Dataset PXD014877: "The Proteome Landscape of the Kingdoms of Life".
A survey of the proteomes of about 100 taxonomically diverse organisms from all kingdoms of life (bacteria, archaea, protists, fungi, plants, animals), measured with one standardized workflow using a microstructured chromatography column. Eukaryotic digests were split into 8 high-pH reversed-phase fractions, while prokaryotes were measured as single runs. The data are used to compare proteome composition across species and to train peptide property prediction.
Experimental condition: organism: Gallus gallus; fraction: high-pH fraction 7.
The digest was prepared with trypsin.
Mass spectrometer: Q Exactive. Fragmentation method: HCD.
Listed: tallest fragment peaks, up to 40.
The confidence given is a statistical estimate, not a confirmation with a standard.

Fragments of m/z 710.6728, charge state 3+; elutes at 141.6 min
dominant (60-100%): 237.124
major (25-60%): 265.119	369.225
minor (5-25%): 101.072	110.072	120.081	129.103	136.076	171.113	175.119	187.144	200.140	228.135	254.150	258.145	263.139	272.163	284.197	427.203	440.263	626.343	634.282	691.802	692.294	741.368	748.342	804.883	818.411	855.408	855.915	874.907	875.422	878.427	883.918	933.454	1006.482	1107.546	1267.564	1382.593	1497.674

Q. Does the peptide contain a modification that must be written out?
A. Yep: carbamidomethylation on C9.

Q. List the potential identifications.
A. TYVGTLLDC(cam)TQHDWAPPR (confidence 0.99)

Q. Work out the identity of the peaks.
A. 175.119 y1, 369.225 y3, 440.263 y4, 626.343 y5, 741.368 y6, 878.427 y7, 1006.482 y8, 1107.546 y9, 1267.564 y10, 634.282 y10(2+), 1382.593 y11, 691.802 y11(2+), 748.342 y12(2+), 804.883 y13(2+), 855.408 y14(2+), 883.918 y15(2+), 933.454 y16(2+), 265.119 b2, 874.907 y15-H2O(2+), 237.124 a2, 254.150 int(GTL-H2O), 258.145 int(VGT), 263.139 int(YV), 272.163 int(GTL), 101.072 imm. Q, 110.072 imm. H, 136.076 imm. Y, 855.915 y14(2+)+i

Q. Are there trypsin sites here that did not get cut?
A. Missed sites: 0.

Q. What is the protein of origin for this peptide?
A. Zinc finger protein 609 (ZNF609, A0A8V0ZWE7, Gallus gallus), residues 338 to 355.

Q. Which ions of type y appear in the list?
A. y1, y3, y4, y5, y6, y7, y8, y9, y10, y11, y12, y13, y14, y15 and y16.